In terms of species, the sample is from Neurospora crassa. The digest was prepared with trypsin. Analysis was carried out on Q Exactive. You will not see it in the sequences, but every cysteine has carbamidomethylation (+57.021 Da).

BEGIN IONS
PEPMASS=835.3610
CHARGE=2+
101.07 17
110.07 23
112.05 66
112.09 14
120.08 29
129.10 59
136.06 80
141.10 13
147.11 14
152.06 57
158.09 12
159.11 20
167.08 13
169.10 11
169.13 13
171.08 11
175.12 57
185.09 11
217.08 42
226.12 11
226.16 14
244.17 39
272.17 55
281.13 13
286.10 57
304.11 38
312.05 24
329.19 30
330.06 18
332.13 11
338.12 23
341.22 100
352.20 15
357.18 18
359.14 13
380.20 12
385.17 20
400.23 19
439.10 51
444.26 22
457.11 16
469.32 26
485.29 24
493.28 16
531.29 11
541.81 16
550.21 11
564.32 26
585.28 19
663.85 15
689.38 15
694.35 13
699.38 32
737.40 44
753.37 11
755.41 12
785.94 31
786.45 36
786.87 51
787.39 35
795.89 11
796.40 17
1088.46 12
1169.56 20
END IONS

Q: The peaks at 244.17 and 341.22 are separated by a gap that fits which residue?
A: Measured gap 97.05 versus residue mass 97.05: a match to proline (P).

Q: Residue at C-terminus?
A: It is lysine (K).

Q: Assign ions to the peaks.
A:
mz,ion
341.22,y3
129.10,y1-H2O
286.10,b3-H2O
217.08,b2
244.17,y2
304.11,b3
469.32,y4
1169.56,y11-H3PO4
385.17,b4-H2O
585.28,y11-H3PO4 2+
147.11,y1
226.16,y2-H2O

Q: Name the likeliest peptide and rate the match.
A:
* TDSVMS(+79.97)AENADKPPK (prob. 0.99)

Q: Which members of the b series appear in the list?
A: b2 and b3.

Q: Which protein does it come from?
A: Uncharacterized protein (NCU07003, Q7SAE8), residues 123 to 137.

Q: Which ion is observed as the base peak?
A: Ion y3 is the peak at m/z 341.22: the last 3 residues (PPK), charge 1+.